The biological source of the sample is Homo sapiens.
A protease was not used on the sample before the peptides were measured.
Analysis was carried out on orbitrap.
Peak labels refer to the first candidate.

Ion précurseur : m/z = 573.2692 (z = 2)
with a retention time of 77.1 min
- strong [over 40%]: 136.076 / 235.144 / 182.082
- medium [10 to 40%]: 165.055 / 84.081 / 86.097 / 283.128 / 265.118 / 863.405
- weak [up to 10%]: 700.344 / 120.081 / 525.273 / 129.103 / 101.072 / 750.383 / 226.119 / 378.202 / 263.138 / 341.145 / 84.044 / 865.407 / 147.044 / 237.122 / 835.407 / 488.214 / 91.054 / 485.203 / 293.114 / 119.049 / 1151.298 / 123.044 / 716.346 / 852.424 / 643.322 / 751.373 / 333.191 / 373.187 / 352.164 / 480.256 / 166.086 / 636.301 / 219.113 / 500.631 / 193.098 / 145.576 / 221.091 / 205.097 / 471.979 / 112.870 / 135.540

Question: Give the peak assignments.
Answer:
182.08 y1 +Y
283.13 y2 +T
333.19 b3 +KGF
480.26 b4 +F
643.32 b5 +Y
700.34 b6 +G
863.41 b7 +Y
265.12 y2-H2O
485.20 y4-H2O
835.41 a7
193.10 YG-CO internal
205.10 GF internal
221.09 YG internal
352.16 GFF internal
84.08 imm K-NH3
120.08 imm F
136.08 imm Y

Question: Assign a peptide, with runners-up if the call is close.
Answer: KGFFYGYTY
P(correct): 0.99

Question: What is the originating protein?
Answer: CMP-sialic acid transporter (SLC35A1, P78382), residues 236 to 244.

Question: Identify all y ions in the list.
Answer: y1 and y2.